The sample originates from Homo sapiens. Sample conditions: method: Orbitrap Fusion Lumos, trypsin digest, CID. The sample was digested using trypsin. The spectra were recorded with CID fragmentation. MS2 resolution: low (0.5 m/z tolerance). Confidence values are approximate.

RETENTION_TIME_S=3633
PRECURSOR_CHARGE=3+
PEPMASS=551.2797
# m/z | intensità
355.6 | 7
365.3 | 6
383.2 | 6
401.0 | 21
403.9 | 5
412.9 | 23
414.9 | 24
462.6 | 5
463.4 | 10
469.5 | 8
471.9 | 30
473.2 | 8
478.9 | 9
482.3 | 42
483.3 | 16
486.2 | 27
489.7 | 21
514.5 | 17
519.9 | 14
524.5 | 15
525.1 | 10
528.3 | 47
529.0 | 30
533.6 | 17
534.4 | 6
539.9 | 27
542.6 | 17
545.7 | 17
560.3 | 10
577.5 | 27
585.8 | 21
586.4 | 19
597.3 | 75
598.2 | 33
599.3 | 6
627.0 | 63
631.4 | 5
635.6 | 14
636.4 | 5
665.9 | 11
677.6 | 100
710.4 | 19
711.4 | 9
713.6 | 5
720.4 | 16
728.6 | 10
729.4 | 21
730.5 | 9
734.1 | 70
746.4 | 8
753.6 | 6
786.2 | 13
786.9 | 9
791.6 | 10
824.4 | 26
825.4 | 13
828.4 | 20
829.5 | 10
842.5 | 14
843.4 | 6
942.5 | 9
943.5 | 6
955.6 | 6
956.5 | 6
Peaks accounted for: 482.3 is y4, 597.3 is y5, 710.4 is y6, 355.6 is y6++, 824.4 is y7, 412.9 is y7++, 729.4 is b6, 365.3 is b6++, 828.4 is b7, 414.9 is b7++, 942.5 is b8, 471.9 is b8++, 730.5 is b6 isotope, 825.4 is y7 isotope, 829.5 is b7 isotope, 943.5 is b8 isotope
Candidate: VNRIDMVNLDGSYR (0.99)
Mods: none
Formula: C69H114N22O23S
Mass error: +1.5 ppm
Cleavages seen: 5 of 13
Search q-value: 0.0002
Species: Homo sapiens
Precursor neutral mass: 1650.817 Da
Order taken from the database: V1-M6, G11-R14